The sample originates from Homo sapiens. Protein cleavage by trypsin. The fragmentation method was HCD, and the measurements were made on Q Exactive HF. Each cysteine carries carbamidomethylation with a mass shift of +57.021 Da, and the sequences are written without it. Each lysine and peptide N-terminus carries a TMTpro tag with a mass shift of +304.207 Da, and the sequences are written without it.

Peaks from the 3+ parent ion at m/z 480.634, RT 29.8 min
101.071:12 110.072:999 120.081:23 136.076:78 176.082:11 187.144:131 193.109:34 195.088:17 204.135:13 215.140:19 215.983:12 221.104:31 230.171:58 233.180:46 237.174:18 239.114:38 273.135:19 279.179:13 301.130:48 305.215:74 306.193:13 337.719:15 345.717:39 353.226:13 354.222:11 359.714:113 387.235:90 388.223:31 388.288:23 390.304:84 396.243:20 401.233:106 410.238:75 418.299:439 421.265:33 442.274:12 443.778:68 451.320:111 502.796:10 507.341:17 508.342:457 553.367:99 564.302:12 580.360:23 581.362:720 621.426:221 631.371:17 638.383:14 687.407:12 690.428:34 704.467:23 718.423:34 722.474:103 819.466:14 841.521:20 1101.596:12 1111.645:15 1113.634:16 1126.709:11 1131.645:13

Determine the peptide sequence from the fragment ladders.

Precursor m/z 480.634 at 3+ works out to 1438.880 Da neutral mass.

Here is the y series, read from the C-terminus and starting from water plus a proton (19.018):
y1 451.320: +432.302 = K(+304.21)
y2 508.342: +57.022 = G
y3 621.426: +113.084 = L/I
y4 722.474: +101.048 = T
Remainder from the last y ion to MH+: 717.41 = an unresolved gap

Reading from the N-terminal end, the b series starts at a proton (1.007):
b1 418.299: +417.292 = L/I with the terminal +304.21
b2 581.362: +163.063 = Y
b3 718.423: +137.061 = H
b4 819.466: +101.043 = T
From the final b ion to the whole peptide (MH+ minus water): 602.41 = an unresolved gap

The spectrum matches LYHTLGK, whose calculated mass is 1438.879 Da. Note that the steps do not separate L from I.

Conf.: 99%
Peaks accounted for:
immonium H: 110.072
b2: 581.362
y2: 508.342
b1: 418.299
y3: 621.426
internal TL-CO: 187.144
b3^2: 359.714
y1: 451.320
b4-H2O^2: 401.233
y4: 722.474
a2: 553.367
a1: 390.304
immonium Y: 136.076
b4^2: 410.238
intact tag: 305.215
internal YH: 301.130
internal HT: 239.114
b3: 718.423
a3: 690.428
y5-H2O^2: 421.265
internal HT-H2O: 221.104
y4-H2O: 704.467
y5-H2O: 841.521
internal YH-CO: 273.135
internal TL: 215.140
b4: 819.466
y4-NH3^2: 353.226
y6-H2O^2: 502.796